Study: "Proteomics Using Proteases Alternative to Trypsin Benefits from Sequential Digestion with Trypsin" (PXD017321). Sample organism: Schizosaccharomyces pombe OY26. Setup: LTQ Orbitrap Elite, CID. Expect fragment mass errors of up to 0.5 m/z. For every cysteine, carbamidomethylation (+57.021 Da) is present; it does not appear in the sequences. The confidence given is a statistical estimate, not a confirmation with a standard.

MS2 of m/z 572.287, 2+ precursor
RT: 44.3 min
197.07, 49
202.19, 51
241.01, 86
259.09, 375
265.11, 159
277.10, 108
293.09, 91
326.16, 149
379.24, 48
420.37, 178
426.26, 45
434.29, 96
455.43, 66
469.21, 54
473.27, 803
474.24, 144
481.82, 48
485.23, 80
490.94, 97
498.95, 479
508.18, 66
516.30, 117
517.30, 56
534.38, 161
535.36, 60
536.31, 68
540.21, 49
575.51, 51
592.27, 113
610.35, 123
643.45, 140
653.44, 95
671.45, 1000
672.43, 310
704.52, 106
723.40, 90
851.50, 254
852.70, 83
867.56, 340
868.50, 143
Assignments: 671.45 [b5] | 473.27 [y4] | 498.95 [b8^2+] | 259.09 [y2-H2O] | 867.56 [b7] | 672.43 [b5 isotope] | 851.50 [y7] | 534.38 [b4] | 265.11 [a2] | 474.24 [y4 isotope] | 868.50 [b7 isotope] | 610.35 [y5] | 516.30 [b4-H2O] | 592.27 [y5-H2O] | 277.10 [y2] | 490.94 [y8^2+] | 434.29 [b7^2+] | 653.44 [b5-H2O] | 293.09 [b2] | 723.40 [y6] | 852.70 [y7 isotope] | 535.36 [b4 isotope] | 481.82 [y8-H2O^2+] | 426.26 [y7^2+]
Assignment: YEKLHPVEE (confident, 99%)
Chemical formula: C52H78N12O17
Bonds covered: 7 of 8
Source protein: Small glutamine-rich tetratricopeptide repeat-containing protein 2 (sgt2, O13797)
Protein's organism: Schizosaccharomyces pombe
Measured neutral mass: 1142.559 Da
Residues the ladder does not order: P6-V7